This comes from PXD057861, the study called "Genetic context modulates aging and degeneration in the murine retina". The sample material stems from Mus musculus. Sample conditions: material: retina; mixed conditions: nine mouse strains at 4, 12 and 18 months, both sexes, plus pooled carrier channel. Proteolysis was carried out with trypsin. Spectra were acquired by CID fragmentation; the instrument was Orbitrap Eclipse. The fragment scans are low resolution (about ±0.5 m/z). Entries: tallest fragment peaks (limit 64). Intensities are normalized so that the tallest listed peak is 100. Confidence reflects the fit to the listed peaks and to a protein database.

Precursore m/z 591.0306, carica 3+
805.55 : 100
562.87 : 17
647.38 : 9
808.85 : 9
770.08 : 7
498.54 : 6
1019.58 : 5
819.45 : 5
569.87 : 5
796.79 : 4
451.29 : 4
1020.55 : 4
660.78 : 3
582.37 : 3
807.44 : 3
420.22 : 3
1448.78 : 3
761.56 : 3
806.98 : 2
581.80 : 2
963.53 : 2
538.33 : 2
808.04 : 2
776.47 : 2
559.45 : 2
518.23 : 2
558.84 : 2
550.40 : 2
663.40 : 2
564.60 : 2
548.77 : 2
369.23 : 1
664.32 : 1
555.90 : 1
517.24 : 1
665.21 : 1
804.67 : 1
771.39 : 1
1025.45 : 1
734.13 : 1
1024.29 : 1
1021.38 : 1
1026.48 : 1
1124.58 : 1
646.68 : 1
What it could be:
1. (+304.21)-K(+304.21)EEEPVK(+304.21) (confident, 98%)
Modified residues: a TMTpro tag on the N-terminus, a TMTpro tag on K1 and a TMTpro tag on K7
Molecular formula: C61[13C]21H138N12[15N]6O23
Calculated mass: 1770.0709 Da
Mass error: -0.5 ppm
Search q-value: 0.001
Protein: Heterogeneous nuclear ribonucleoprotein D0 (Hnrnpd, Q60668)
Position in protein: 231-237
Taxon: Mus musculus
Observed mass: 1770.070 Da
Peptide ends: one end was not made by the enzyme
What each peak is:
562.87: b4++
647.38: y3+
498.54: b3++
451.29: y1+
660.78: b6++
776.47: y4+
1124.58: b4+